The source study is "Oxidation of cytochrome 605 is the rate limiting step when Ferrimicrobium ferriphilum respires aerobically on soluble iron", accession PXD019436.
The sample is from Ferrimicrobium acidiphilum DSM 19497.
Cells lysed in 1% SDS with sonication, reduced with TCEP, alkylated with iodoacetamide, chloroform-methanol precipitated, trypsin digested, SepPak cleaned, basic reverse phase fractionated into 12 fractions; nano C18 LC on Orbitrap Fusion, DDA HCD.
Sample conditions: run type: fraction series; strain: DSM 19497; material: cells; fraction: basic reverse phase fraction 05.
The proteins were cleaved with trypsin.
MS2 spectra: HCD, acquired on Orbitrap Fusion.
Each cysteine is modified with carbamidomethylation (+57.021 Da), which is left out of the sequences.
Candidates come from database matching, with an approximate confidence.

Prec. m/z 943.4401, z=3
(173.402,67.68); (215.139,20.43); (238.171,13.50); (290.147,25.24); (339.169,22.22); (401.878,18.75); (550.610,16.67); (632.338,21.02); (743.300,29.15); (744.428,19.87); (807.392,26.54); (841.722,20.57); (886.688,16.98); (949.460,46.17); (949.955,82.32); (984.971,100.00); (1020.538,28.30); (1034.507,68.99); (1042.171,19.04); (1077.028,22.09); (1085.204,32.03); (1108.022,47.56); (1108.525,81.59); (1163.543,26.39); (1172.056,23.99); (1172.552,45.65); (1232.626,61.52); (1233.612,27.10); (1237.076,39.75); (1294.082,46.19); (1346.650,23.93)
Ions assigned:
290.147	y2 +DR
744.428	y6
1020.538	y8 +EF
1232.626	y10 +PD
1346.650	y11 +N
949.460	y16++
984.971	y17++ +A
1034.507	y18++ +V
1108.022	y19++ +M(ox)
1172.056	y20++ +Q
1163.543	y20-NH3++
339.169	b3-H2O
743.300	b6-H2O
215.139	a2
949.955	y16++ M+1
1108.525	y19++ M+1
1172.552	y20++ M+1
Likeliest peptide: ELNEQM(ox)VAGVEHENPDEFILLDDR
P(correct): 90%
Modified residues: oxidation on M6
Elemental formula: C120H186N32O45S
Calculated monoisotopic mass: 2827.2971 Da
Matched intensity: 66%
Backbone bonds with an ion: 10 of 23
Taxon: Ferrimicrobium acidiphilum
Order not fixed by the main ion series: E1-E4, G9-E13, P15-D16, E17-F18, I19-D22, D23-R24